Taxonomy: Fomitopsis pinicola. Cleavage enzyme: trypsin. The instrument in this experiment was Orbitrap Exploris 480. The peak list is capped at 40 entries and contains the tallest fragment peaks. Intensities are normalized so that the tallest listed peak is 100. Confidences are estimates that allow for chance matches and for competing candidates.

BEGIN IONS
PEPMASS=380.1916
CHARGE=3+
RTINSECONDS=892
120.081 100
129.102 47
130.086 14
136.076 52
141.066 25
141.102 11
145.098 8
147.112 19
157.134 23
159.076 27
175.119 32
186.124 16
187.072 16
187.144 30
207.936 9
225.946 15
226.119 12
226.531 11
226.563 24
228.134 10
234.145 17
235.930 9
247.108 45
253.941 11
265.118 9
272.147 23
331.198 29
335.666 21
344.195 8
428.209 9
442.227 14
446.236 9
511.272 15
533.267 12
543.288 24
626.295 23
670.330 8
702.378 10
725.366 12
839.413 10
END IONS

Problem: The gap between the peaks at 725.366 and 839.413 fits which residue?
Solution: Gap 114.047: asparagine (N), residue mass 114.043.

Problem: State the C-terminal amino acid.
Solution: That is arginine (R).

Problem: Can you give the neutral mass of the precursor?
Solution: The value is 1137.553 Da, the product of (m/z − 1.00728) and 3.

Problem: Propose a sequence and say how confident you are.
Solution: GEINVDQAHR (prob. 99%)

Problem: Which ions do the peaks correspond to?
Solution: {"175.119": "y1", "159.076": "a2", "626.295": "y5", "187.072": "b2", "511.272": "y4", "725.366": "y6", "839.413": "y7"}